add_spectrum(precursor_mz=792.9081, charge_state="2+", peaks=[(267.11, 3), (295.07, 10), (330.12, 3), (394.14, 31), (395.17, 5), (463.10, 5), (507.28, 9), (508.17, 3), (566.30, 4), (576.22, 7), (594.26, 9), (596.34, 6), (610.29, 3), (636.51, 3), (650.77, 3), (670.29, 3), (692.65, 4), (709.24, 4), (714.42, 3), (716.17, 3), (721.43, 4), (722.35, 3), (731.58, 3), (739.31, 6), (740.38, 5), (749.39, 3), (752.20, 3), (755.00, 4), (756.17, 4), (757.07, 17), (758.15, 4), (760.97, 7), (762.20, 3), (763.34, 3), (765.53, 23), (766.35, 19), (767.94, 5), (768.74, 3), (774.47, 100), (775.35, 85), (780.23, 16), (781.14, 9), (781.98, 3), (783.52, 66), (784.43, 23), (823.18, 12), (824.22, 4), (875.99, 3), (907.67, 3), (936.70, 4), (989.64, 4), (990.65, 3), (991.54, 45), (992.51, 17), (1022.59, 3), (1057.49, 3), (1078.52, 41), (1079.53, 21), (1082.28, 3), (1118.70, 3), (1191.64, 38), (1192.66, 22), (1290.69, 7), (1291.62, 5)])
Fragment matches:
  267.11 a2
  295.07 b2
  394.14 b3
  395.17 b3 13C
  507.28 b4
  508.17 b4 13C
  566.30 a5
  576.22 b5-H2O
  594.26 b5
  709.24 y6
  783.52 parent-H2O++
  991.54 y9
  992.51 y9 13C
  1078.52 y10
  1079.53 y10 13C
  1191.64 y11
  1192.66 y11 13C
  1290.69 y12
  1291.62 y12 13C
Peptide candidates:
  M(+15.99)FVLSPANIYNATK (99%)
Mods: oxidation on M1
Elemental formula: C72H113N17O21S
Precursor mass error: -0.1 ppm
Share of listed intensity explained: 44%
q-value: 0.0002
Species: Chlamydomonas reinhardtii
Observed mass: 1583.802 Da

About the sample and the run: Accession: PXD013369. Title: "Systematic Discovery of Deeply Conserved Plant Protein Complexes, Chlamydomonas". Sample organism: Chlamydomonas reinhardtii. The sample: run type: fraction series; strain: UTEX 2337 (cell wall-less); material: whole cells; extract: nuclear extract (CelLytic PN kit); method: size exclusion fractionation (BioSep-SEC-s4000), Orbitrap Fusion; fraction: 14. Protease for the digest: trypsin. The fragment scans are low resolution (about ±0.5 m/z).